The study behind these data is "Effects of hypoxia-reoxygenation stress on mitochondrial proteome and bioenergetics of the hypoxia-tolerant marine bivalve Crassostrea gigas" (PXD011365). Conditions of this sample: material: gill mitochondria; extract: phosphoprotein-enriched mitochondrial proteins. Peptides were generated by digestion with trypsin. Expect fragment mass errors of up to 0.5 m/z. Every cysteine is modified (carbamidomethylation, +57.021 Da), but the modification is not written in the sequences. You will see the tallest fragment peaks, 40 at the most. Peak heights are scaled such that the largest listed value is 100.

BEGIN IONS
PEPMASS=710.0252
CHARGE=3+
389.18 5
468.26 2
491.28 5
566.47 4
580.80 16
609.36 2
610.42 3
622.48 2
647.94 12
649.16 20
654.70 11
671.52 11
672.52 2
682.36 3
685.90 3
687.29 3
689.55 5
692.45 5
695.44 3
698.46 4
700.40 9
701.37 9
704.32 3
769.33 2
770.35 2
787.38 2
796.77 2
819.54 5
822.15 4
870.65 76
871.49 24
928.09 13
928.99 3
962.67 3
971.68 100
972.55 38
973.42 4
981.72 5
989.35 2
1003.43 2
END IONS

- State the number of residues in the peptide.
  Peptide length = 20 residues.

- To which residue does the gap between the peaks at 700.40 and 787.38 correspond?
  They sit 86.98 apart, and that matches serine (S) (residue mass 87.03).

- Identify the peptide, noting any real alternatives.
  SVSDPDVSPIKGNQNVSTQR
P(correct): 0.99

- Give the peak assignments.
  389.18 = b4; 491.28 = y4; 566.47 = y10 2+; 580.80 = y16 3+; 649.16 = b13 2+; 671.52 = y12 2+; 682.36 = b7-H2O; 700.40 = b7; 769.33 = b8-H2O; 787.38 = b8; 819.54 = b16 2+; 822.15 = y15 2+; 870.65 = y16 2+; 928.09 = y17 2+; 971.68 = y18 2+; 1003.43 = y9

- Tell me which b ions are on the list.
  b4, b7, b8, b13 and b16.

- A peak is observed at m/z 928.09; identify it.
  m/z 928.09: y17 2+, the last 17 residues (DPDVSPIKGNQNVSTQR), charge 2+.

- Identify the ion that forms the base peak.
  The peak at m/z 971.68 is the ion y18 2+, which here means the last 18 residues (SDPDVSPIKGNQNVSTQR), charge 2+.

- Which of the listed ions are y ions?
  y4, y9, y10, y12, y15, y16, y17 and y18.